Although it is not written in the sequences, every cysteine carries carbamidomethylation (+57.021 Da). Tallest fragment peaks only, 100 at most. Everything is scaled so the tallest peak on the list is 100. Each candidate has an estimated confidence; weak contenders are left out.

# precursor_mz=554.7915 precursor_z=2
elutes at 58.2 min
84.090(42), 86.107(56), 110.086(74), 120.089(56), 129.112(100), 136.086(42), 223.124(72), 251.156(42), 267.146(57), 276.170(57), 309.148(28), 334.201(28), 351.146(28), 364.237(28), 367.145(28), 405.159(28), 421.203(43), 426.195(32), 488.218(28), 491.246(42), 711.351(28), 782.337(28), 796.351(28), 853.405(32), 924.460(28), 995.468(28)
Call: IAASM(ox)LSTGNK, 90%
Modifications: oxidation on M5 | Molecular formula: C45H81N13O17S | Monoisotopic mass: 1107.5594 Da | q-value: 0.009 | Species: Helicobacter pylori | Measured neutral mass: 1107.568 Da | Order not shown by the fragments: S4-K11
Fragment annotation: 853.405 -> y8, 924.460 -> y9, 995.468 -> y10

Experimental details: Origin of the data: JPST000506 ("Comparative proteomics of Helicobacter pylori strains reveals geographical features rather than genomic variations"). Conditions of this sample: organism: Helicobacter pylori. Enzymatic digestion was performed using trypsin.